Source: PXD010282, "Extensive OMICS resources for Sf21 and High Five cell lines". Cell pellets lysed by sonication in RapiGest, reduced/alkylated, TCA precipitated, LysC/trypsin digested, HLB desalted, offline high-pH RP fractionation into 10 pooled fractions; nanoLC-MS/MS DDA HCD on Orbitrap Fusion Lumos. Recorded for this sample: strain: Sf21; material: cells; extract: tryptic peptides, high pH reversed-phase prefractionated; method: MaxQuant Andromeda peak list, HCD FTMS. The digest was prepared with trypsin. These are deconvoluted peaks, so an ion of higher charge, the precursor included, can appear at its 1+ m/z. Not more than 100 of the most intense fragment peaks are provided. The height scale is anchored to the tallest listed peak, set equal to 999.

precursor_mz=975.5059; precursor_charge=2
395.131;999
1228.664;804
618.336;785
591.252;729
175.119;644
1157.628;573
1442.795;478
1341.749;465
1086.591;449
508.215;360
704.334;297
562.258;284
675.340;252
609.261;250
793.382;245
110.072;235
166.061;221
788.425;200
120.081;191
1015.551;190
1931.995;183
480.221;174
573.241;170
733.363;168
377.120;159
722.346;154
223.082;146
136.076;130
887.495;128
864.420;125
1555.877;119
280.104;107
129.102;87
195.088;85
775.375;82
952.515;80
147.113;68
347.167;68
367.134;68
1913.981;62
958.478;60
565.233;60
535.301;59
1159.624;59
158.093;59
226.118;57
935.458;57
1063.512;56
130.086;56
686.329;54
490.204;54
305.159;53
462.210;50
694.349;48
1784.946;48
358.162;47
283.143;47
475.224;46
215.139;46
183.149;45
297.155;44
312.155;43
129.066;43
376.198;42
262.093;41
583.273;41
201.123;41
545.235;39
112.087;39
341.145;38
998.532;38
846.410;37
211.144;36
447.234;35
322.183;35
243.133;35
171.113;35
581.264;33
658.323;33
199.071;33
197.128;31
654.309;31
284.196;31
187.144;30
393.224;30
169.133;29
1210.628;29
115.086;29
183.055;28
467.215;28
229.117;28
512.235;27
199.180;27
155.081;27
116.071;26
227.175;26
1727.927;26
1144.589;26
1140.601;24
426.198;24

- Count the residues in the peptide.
  19 residues long.

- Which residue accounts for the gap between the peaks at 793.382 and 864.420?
  With a residue mass of 71.037, alanine (A) matches the gap of 71.038.

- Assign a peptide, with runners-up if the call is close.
  [Formyl]-HGGDLTLAAAQVLLSQGDR
P(correct): 0.90

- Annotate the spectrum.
  immonium H (110.072); immonium R-NH3 (112.087); y1-NH3 (158.093); b1 (166.061); y1 (175.119); int. LT-CO (187.144); a2 (195.088); int. LT-H2O (197.128); int. LL-CO (199.180); int. LS (201.123); int. LT (215.139); b2 (223.082); int. LL (227.175); int. DL (229.117); b3-H2O (262.093); b3 (280.104); y3 (347.167); a4 (367.134); b4-H2O (377.120); b4 (395.131); y4 (475.224); a5 (480.221); b5-H2O (490.204); b5 (508.215); y5-NH3 (545.235); y5 (562.258); a6 (581.264); b6-H2O (591.252); b6 (609.261); y6 (675.340); a7 (694.349); b7-H2O (704.334); b7 (722.346); b8-H2O (775.375); y7 (788.425); b8 (793.382); b9-H2O (846.410); b9 (864.420); y8 (887.495); b10 (935.458); y9-NH3 (998.532); y9 (1015.551); b11 (1063.512); y10 (1086.591); y11-NH3 (1140.601); y11 (1157.628); y12 (1228.664); y13 (1341.749); y14 (1442.795); y15 (1555.877); y17 (1727.927); y18 (1784.946)

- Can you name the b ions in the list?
  b1, b2, b3, b4, b5, b6, b7, b8, b9, b10 and b11.

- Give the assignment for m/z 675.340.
  m/z 675.340: y6, the last 6 residues (LSQGDR), charge 1+.